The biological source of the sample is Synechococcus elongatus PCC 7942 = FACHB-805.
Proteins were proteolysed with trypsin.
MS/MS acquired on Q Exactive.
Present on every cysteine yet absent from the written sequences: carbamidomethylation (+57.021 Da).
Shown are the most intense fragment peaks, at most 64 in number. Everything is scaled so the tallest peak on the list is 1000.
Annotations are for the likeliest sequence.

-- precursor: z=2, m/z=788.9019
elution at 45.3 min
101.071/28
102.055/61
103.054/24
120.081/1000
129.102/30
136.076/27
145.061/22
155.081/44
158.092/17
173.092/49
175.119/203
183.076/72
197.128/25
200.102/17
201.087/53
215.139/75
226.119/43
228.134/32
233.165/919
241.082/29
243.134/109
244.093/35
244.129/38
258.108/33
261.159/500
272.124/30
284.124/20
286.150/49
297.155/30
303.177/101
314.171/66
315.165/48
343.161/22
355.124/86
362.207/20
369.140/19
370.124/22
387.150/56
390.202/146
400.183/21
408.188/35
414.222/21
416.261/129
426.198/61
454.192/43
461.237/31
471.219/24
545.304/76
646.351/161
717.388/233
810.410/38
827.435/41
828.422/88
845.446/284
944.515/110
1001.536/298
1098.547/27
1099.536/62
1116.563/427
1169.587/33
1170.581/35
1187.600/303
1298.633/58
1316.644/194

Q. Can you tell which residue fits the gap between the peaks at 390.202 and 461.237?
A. The observed gap, 71.035, agrees with the residue mass of alanine (A), 71.037.

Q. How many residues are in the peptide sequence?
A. The peptide has 14 residues.

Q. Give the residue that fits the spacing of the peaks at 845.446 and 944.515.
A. A residue mass of 99.068, that of valine (V), matches the observed gap of 99.069.

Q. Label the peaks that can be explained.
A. 101.071 immonium Q | 102.055 immonium E | 120.081 immonium F | 155.081 internal AT-H2O | 158.092 y1-NH3 | 173.092 internal AT | 175.119 y1 | 183.076 internal EA-H2O | 200.102 internal QA | 201.087 internal EA | 215.139 internal LE-CO | 228.134 internal VQ | 233.165 a2 | 243.134 internal LE | 244.093 internal AN(deam)G | 261.159 b2 | 272.124 internal N(deam)GV | 286.150 y2-NH3 | 303.177 y2 | 314.171 internal LEA | 343.161 internal AN(deam)GV | 362.207 a3 | 390.202 b3 | 400.183 internal N(deam)GVQ | 414.222 y7-H2O++ | 416.261 y3 | 461.237 b4 | 545.304 y4 | 646.351 y5 | 717.388 y6 | 827.435 y7-H2O | 828.422 y7-NH3 | 845.446 y7 | 944.515 y8 | 1001.536 y9 | 1098.547 y10-H2O | 1099.536 y10-NH3 | 1116.563 y10 | 1169.587 y11-H2O | 1170.581 y11-NH3 | 1187.600 y11 | 1298.633 y12-H2O | 1316.644 y12

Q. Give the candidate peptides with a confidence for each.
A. FLEAN(deam)GVQATEIQR
Match confidence: very high, 99%

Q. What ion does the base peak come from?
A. The ion observed at m/z 120.081 is immonium F. It represents the immonium ion of phenylalanine.

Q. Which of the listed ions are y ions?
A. y1, y2, y3, y4, y5, y6, y7, y8, y9, y10, y11 and y12.